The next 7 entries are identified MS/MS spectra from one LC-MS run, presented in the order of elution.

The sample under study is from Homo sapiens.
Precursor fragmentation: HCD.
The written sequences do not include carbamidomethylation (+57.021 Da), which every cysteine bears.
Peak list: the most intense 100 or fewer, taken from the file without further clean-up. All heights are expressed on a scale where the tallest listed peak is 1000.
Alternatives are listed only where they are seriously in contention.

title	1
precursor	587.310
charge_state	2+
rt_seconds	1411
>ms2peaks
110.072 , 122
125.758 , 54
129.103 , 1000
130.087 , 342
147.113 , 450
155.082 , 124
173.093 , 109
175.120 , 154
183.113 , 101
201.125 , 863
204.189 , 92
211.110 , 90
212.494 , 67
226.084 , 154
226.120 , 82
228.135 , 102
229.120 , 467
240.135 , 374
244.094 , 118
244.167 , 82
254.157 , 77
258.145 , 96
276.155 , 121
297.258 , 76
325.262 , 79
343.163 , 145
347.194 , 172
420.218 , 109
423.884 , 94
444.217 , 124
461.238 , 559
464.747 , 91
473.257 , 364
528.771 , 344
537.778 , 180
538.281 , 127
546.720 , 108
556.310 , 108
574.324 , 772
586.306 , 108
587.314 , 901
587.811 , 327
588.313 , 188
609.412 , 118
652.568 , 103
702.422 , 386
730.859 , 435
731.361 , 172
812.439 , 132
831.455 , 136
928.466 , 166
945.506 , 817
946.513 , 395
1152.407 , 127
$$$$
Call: VENEKINAEK
Probability: 99%
Other possibilities: none close
PTMs: none; Bond coverage: 9 of 9
What each peak is:
- y1+, 147.113
- y2+, 276.155
- y3+, 347.194
- y4+, 461.238
- y5+, 574.324
- y6+, 702.422
- y7+, 831.455
- y8+, 945.506
- y8++, 473.257
- y9++, 537.778
- b2+, 229.120
- b3+, 343.163
- y1-H2O+, 129.103
- y1-NH3+, 130.087
- y2-H2O+, 258.145
- y4-NH3+, 444.217
- y5-H2O+, 556.310
- y8-NH3++, 464.747
- y9-H2O++, 528.771
- b2-H2O+, 211.110
- a2+, 201.125
- p++, 587.314
- internal EN-H2O, 226.084
- internal IN, 228.135
- internal EN, 244.094
- y9++ isotope, 538.281
- p++ isotope, 587.811
- p++ 2nd isotope, 588.313
- y8+ isotope, 946.513

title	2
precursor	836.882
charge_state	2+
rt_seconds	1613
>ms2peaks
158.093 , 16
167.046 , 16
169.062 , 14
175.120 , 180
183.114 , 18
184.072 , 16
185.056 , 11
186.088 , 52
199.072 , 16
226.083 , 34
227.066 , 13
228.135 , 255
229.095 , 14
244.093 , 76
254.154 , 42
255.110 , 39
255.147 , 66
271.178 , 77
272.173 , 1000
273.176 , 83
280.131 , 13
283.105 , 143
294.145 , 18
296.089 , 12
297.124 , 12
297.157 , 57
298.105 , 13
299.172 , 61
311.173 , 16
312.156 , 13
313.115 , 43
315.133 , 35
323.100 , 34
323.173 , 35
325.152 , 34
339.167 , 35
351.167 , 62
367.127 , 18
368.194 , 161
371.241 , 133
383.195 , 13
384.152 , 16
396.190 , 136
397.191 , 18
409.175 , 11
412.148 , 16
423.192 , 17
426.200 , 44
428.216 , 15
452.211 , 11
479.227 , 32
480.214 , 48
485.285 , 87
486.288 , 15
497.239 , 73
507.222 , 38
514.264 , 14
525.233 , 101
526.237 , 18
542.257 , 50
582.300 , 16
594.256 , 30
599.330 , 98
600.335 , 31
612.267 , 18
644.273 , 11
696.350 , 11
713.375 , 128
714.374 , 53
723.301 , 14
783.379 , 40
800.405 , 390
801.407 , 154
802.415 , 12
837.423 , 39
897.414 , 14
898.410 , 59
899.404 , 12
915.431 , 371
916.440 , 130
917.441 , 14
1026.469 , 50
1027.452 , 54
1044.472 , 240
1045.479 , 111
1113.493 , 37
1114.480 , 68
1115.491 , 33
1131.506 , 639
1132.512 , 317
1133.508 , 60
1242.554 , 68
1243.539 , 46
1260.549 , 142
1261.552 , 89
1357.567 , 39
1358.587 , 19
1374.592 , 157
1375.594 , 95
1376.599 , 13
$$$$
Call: GGLANESEDSNNNVPR
Probability: 99%
Other possibilities: none close
PTMs: none; Bond coverage: 13 of 15
What each peak is:
- y1+, 175.120
- y2+, 272.173
- y3+, 371.241
- y4+, 485.285
- y5+, 599.330
- y6+, 713.375
- y7+, 800.405
- y8+, 915.431
- y9+, 1044.472
- y10+, 1131.506
- y11+, 1260.549
- y12+, 1374.592
- b3+, 228.135
- b4+, 299.172
- b6+, 542.257
- y1-NH3+, 158.093
- y2-NH3+, 255.147
- y5-NH3+, 582.300
- y6-NH3+, 696.350
- y7-NH3+, 783.379
- y8-H2O+, 897.414
- y8-NH3+, 898.410
- y9-H2O+, 1026.469
- y9-NH3+, 1027.452
- y10-H2O+, 1113.493
- y10-NH3+, 1114.480
- y12-NH3+, 1357.567
- b5-NH3+, 396.190
- b6-NH3+, 525.233
- b7-NH3+, 612.267
- a4+, 271.178
- a6+, 514.264
- internal AN, 186.088
- internal NE-H2O, 226.083
- internal NN, 229.095
- internal NE, 244.093
- internal NVP, 311.173
- internal ANE, 315.133
- internal LANE, 428.216
- y2+ isotope, 273.176
- b5-NH3+ isotope, 397.191
- y4+ isotope, 486.288
- b6-NH3+ isotope, 526.237
- y5+ isotope, 600.335
- y6+ isotope, 714.374
- y7+ isotope, 801.407
- y7+ 2nd isotope, 802.415
- y8+ isotope, 916.440
- y8+ 2nd isotope, 917.441
- y9+ isotope, 1045.479
- y10-NH3+ isotope, 1115.491
- y10+ isotope, 1132.512
- y10+ 2nd isotope, 1133.508
- y11+ isotope, 1261.552
- y12+ isotope, 1375.594
- y12+ 2nd isotope, 1376.599

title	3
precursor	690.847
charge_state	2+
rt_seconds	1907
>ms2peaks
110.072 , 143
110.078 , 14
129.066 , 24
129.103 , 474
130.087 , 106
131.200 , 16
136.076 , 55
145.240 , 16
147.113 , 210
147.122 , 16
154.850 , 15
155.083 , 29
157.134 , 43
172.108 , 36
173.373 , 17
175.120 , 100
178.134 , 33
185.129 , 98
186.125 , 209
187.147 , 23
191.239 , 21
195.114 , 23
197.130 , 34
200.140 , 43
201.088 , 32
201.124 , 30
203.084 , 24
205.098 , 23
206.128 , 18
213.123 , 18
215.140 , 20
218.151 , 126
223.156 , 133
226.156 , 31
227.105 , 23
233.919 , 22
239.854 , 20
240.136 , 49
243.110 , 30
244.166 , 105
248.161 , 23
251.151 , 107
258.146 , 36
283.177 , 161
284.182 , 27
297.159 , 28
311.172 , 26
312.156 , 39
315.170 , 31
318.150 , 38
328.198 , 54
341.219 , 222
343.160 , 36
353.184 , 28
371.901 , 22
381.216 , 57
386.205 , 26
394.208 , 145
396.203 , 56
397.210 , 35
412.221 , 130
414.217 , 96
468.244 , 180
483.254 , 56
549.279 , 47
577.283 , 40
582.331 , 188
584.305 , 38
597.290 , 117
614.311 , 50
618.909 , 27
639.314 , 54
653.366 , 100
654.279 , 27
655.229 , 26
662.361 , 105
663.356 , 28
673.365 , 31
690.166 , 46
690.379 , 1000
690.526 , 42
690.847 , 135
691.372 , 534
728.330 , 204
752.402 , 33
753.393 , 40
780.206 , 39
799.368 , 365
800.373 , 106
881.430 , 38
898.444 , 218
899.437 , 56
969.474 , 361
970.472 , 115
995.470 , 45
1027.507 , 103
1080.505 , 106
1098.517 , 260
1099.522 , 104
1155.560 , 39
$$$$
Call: PGKEAVAMESYAK
Probability: 99%
Other possibilities: none close
PTMs: none; Bond coverage: 11 of 12
What each peak is:
- y1+, 147.113
- y2+, 218.151
- y3+, 381.216
- y4+, 468.244
- y5+, 597.290
- y6+, 728.330
- y7+, 799.368
- y8+, 898.444
- y9+, 969.474
- y10+, 1098.517
- b2+, 155.083
- b3+, 283.177
- b4+, 412.221
- b5+, 483.254
- b6+, 582.331
- b7+, 653.366
- y1-H2O+, 129.103
- y1-NH3+, 130.087
- y2-H2O+, 200.140
- y2-NH3+, 201.124
- y10-H2O+, 1080.505
- b4-H2O+, 394.208
- p++, 690.847
- internal GK, 186.125
- internal EA, 201.088
- internal AM, 203.084
- internal KE-H2O, 240.136
- internal KE, 258.146
- internal GKE-H2O, 297.159
- internal GKE, 315.170
- internal GKEA, 386.205
- imm. Y, 136.076
- b3+ isotope, 284.182
- y7+ isotope, 800.373
- y9+ isotope, 970.472
- y10+ isotope, 1099.522

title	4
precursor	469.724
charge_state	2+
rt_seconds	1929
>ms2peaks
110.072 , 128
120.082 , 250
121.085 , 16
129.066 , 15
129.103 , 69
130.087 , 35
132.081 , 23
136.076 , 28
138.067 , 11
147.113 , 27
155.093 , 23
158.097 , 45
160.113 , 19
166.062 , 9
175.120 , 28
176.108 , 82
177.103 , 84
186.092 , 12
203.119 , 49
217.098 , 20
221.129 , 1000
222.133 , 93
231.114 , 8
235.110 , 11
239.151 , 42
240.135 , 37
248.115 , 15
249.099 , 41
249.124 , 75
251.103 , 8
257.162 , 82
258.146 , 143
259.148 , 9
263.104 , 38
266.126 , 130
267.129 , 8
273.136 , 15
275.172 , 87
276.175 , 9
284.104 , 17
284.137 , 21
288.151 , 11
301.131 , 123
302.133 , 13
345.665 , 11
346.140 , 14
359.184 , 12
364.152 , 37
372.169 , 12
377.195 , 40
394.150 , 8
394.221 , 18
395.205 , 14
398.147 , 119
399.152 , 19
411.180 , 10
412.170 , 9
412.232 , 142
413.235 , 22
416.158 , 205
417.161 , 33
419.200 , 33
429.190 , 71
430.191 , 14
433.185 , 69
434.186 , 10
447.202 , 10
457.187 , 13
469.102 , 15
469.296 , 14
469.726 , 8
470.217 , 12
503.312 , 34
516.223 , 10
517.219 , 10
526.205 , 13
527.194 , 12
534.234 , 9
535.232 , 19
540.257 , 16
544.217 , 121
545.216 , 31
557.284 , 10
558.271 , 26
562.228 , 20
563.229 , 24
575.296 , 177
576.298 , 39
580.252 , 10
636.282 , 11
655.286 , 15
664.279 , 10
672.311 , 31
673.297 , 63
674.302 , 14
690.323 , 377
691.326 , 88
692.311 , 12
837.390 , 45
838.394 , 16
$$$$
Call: TFDYHQK
Probability: 99%
Other possibilities: none close
PTMs: none; Bond coverage: 6 of 6
What each peak is:
- y1+, 147.113
- y2+, 275.172
- y3+, 412.232
- y4+, 575.296
- y4++, 288.151
- y5+, 690.323
- y5++, 345.665
- y6+, 837.390
- y6++, 419.200
- b2+, 249.124
- b3+, 364.152
- b5+, 664.279
- y1-H2O+, 129.103
- y1-NH3+, 130.087
- y2-H2O+, 257.162
- y2-NH3+, 258.146
- y3-H2O+, 394.221
- y3-NH3+, 395.205
- y4-H2O+, 557.284
- y4-NH3+, 558.271
- y5-H2O+, 672.311
- y5-NH3+, 673.297
- b2-H2O+, 231.114
- b3-H2O+, 346.140
- a2+, 221.129
- a5+, 636.282
- p++, 469.726
- internal FD-CO, 235.110
- internal FD, 263.104
- internal HQ, 266.126
- internal YH-CO, 273.136
- internal YH, 301.131
- internal DYH, 416.158
- internal YHQ, 429.190
- internal DYHQ, 544.217
- internal FDYH, 563.229
- imm. H, 110.072
- imm. F, 120.082
- imm. Y, 136.076
- imm. F isotope, 121.085
- a2+ isotope, 222.133
- y2-NH3+ isotope, 259.148
- internal HQ isotope, 267.129
- y2+ isotope, 276.175
- internal YH isotope, 302.133
- y3+ isotope, 413.235
- internal DYH isotope, 417.161
- internal YHQ isotope, 430.191
- internal DYHQ isotope, 545.216
- y4+ isotope, 576.298
- y5-NH3+ isotope, 674.302
- y5+ isotope, 691.326
- y6+ isotope, 838.394

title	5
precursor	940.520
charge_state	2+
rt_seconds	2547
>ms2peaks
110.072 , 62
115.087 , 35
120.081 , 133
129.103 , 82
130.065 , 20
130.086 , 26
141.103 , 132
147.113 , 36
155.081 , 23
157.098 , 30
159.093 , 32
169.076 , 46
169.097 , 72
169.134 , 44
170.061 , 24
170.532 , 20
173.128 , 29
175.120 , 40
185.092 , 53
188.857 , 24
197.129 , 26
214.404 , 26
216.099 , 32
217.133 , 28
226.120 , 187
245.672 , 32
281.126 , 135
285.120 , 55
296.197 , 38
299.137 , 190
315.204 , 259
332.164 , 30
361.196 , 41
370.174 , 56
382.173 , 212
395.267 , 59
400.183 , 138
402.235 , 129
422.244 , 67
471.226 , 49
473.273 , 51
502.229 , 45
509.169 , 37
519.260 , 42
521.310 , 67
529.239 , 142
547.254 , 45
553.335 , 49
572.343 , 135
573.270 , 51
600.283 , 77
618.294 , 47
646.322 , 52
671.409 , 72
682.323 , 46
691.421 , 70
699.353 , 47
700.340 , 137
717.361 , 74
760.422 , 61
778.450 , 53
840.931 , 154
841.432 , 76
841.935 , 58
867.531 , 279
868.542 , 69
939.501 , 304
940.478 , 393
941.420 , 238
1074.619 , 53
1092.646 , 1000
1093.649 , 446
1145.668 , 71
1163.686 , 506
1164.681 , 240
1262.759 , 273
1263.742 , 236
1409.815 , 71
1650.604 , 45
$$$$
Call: APSNTFVAPQPVVVASPAK
Probability: 99%
Other possibilities: none close
PTMs: none; Bond coverage: 13 of 18
What each peak is:
- y1+, 147.113
- y3+, 315.204
- y4+, 402.235
- y5+, 473.273
- y6+, 572.343
- y7+, 671.409
- y9+, 867.531
- y11+, 1092.646
- y12+, 1163.686
- y13+, 1262.759
- y14+, 1409.815
- b2+, 169.097
- b4+, 370.174
- b5+, 471.226
- b6+, 618.294
- b7+, 717.361
- y1-H2O+, 129.103
- y1-NH3+, 130.086
- y12-H2O+, 1145.668
- b6-H2O+, 600.283
- b7-H2O+, 699.353
- b7-NH3+, 700.340
- a2+, 141.103
- internal PS-CO, 157.098
- internal PV-CO, 169.134
- internal PS, 185.092
- internal PV, 197.129
- internal NT, 216.099
- internal PQ, 226.120
- internal PSN-H2O, 281.126
- internal PVV, 296.197
- internal PSN, 299.137
- internal PVVV, 395.267
- internal PSNT, 400.183
- internal PQPV, 422.244
- internal PQPVV, 521.310
- internal PSNTF, 547.254
- internal PVVVAS, 553.335
- internal PSNTFV, 646.322
- imm. F, 120.081
- y11+ isotope, 1093.649
- y12+ isotope, 1164.681

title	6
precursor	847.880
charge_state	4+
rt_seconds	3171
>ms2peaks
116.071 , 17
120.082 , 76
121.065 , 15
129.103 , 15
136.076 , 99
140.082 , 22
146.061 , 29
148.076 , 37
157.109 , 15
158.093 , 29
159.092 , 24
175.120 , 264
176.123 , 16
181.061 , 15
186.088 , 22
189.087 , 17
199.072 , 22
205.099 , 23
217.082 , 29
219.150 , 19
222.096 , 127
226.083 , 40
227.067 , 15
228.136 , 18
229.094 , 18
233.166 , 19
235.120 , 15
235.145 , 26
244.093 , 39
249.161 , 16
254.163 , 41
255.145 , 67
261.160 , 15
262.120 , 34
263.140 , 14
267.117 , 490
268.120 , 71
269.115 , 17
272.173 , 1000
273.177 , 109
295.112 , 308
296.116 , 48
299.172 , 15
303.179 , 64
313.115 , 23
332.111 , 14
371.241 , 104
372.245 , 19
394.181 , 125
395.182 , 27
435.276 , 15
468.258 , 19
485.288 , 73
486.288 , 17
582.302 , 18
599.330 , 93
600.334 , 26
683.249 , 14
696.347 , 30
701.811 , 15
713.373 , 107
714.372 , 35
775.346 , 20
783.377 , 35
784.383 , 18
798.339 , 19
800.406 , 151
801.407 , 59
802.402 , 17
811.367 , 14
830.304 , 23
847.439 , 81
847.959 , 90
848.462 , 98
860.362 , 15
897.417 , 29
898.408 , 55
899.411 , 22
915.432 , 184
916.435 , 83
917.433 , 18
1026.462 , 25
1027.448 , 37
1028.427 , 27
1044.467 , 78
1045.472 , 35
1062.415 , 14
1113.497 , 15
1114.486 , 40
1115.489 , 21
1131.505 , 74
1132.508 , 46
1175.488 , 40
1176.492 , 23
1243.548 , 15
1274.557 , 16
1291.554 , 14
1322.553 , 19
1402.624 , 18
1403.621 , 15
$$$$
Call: [Acetyl]-GHSFSLYGNKCYLFGGLANESEDSNNNVPR
Probability: 85%
Other possibilities: none close
PTMs: acetylation on the N-terminus; Bond coverage: 10 of 29
What each peak is:
- y1+, 175.120
- y2+, 272.173
- y3+, 371.241
- y4+, 485.288
- y5+, 599.330
- y6+, 713.373
- y7+, 800.406
- y8+, 915.432
- y9+, 1044.467
- y10+, 1131.505
- y1-H2O+, 157.109
- y1-NH3+, 158.093
- y2-H2O+, 254.163
- y2-NH3+, 255.145
- y4-NH3+, 468.258
- y5-NH3+, 582.302
- y6-NH3+, 696.347
- y7-NH3+, 783.377
- y8-H2O+, 897.417
- y8-NH3+, 898.408
- y9-H2O+, 1026.462
- y9-NH3+, 1027.448
- y10-H2O+, 1113.497
- y10-NH3+, 1114.486
- internal AN, 186.088
- internal ES-CO, 189.087
- internal ES-H2O, 199.072
- internal FG, 205.099
- internal ES, 217.082
- internal NE-H2O, 226.083
- internal GGL, 228.136
- internal NN, 229.094
- internal LF-CO, 233.166
- internal NE, 244.093
- internal LF, 261.160
- internal FGG, 262.120
- internal LAN, 299.172
- internal SED, 332.111
- imm. F, 120.082
- imm. Y, 136.076
- y1+ isotope, 176.123
- y2+ isotope, 273.177
- y3+ isotope, 372.245
- y4+ isotope, 486.288
- y5+ isotope, 600.334
- y6+ isotope, 714.372
- y7-NH3+ isotope, 784.383
- y7+ isotope, 801.407
- y8-NH3+ isotope, 899.411
- y8+ isotope, 916.435
- y8+ 2nd isotope, 917.433
- y9+ isotope, 1045.472
- y10-NH3+ isotope, 1115.489
- y10+ isotope, 1132.508

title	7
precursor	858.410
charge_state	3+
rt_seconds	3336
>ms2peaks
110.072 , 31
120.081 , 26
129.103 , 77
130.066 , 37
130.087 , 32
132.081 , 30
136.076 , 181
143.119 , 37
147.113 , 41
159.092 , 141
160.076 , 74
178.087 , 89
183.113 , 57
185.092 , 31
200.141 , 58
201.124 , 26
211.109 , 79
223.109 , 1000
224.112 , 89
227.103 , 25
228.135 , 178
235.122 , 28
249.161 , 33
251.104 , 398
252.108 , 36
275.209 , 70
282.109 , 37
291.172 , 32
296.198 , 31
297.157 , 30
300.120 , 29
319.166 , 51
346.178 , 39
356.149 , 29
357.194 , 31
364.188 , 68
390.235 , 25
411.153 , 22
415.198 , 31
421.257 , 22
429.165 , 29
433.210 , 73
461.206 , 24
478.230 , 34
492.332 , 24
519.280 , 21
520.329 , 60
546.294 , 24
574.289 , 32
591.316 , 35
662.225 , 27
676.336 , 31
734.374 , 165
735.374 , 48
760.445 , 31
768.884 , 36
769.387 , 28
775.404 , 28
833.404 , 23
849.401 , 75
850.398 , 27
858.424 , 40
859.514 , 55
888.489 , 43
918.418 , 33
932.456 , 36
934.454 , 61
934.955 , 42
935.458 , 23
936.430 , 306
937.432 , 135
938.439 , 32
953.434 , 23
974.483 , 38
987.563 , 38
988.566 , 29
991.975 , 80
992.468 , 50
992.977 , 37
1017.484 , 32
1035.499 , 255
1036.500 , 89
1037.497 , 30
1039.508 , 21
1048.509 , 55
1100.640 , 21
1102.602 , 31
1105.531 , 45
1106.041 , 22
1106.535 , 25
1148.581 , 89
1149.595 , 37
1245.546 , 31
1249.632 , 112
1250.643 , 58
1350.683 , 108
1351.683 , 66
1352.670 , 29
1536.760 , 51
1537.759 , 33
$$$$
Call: SYLNLDTTEWTTLVSDSQEDKK
Probability: 90%
Other possibilities: none close
PTMs: none; Bond coverage: 18 of 21
What each peak is:
- y1+, 147.113
- y2+, 275.209
- y3+, 390.235
- y4+, 519.280
- y6+, 734.374
- y7+, 849.401
- y8+, 936.430
- y9+, 1035.499
- y10+, 1148.581
- y11+, 1249.632
- y12+, 1350.683
- y13+, 1536.760
- y13++, 768.884
- y14++, 833.404
- y16++, 934.454
- y17++, 991.975
- y18++, 1048.509
- y19++, 1105.531
- b2+, 251.104
- b3+, 364.188
- b4+, 478.230
- b5+, 591.316
- y1-H2O+, 129.103
- y1-NH3+, 130.087
- y8-H2O+, 918.418
- y9-H2O+, 1017.484
- y18-H2O++, 1039.508
- b3-H2O+, 346.178
- b4-NH3+, 461.206
- b5-NH3+, 574.289
- a2+, 223.109
- internal LN-CO, 200.141
- internal LN, 228.135
- imm. Y, 136.076
- imm. W, 159.092
- a2+ isotope, 224.112
- b2+ isotope, 252.108
- y6+ isotope, 735.374
- y13++ isotope, 769.387
- y7+ isotope, 850.398
- y16++ isotope, 934.955
- y16++ 2nd isotope, 935.458
- y8+ isotope, 937.432
- y8+ 2nd isotope, 938.439
- y9+ isotope, 1036.500
- y9+ 2nd isotope, 1037.497
- y19++ isotope, 1106.041
- y19++ 2nd isotope, 1106.535
- y10+ isotope, 1149.595
- y11+ isotope, 1250.643
- y12+ isotope, 1351.683
- y13+ isotope, 1537.759